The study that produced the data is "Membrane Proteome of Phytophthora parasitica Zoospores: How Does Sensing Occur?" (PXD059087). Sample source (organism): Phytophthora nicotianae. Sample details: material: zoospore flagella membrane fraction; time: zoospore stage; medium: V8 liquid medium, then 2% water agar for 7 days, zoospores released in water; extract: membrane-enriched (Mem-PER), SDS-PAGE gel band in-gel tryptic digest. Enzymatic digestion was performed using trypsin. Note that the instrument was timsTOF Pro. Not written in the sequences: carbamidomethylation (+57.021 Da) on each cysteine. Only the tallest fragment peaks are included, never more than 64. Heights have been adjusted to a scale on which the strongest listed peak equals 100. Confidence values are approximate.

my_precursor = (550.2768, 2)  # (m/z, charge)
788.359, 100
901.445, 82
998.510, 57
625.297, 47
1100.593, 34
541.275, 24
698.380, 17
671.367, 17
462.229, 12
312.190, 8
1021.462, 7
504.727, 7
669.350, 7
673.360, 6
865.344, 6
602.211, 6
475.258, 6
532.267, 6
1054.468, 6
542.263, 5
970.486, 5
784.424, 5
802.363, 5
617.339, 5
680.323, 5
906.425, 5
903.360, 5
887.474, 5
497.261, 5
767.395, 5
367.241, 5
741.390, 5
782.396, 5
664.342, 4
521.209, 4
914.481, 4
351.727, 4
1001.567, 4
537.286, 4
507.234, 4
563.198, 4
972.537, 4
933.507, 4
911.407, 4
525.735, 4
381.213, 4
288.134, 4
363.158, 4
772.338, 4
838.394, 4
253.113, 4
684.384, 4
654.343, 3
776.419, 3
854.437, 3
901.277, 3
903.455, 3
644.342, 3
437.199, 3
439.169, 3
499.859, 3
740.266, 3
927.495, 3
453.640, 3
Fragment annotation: 462.23: y4, 625.30: y5 +Y, 788.36: y6 +Y, 901.45: y7 +L, 998.51: y8 +P, 312.19: b3 +TPL, 475.26: b4 +Y, 541.28: precursor-H2O^2+
Top hit: TPLYYATDR
Certainty: 99%
PTMs: none; Chemical formula: C50H74N12O16; Calculated monoisotopic mass: 1098.5346 Da; Precursor mass error: +4.1 ppm; Share of listed intensity explained: 52%; Cleavages seen: 5 of 8